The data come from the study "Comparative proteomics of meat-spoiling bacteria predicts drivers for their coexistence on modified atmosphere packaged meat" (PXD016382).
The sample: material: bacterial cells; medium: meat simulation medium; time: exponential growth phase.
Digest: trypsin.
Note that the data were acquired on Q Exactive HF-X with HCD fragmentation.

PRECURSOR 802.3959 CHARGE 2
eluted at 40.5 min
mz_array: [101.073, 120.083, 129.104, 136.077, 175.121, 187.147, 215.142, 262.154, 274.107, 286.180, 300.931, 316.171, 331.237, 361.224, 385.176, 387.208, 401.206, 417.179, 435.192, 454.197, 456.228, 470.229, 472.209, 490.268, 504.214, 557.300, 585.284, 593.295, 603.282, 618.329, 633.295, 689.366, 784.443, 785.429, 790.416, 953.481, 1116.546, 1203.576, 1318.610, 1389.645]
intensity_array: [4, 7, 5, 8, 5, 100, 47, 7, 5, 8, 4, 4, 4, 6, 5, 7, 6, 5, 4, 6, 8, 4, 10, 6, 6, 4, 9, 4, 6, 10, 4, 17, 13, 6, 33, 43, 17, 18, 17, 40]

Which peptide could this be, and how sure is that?
TIADSYYTAQEVSR 99%

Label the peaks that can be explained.
175.12 -> y1, 262.15 -> y2, 361.22 -> y3, 490.27 -> y4, 618.33 -> y5, 689.37 -> y6, 790.42 -> y7, 953.48 -> y8, 1116.55 -> y9, 1203.58 -> y10, 1318.61 -> y11, 1389.65 -> y12, 215.14 -> b2, 286.18 -> b3, 401.21 -> b4, 470.23 -> b5-H2O, 633.30 -> b6-H2O, 187.15 -> a2, 274.11 -> internal ADS, 101.07 -> imm Q, 136.08 -> imm Y

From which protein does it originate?
DNA repair protein RecN (recN, A0AB35G050, Leuconostoc gelidum), residues 271 to 284 (shared; other genes: 2).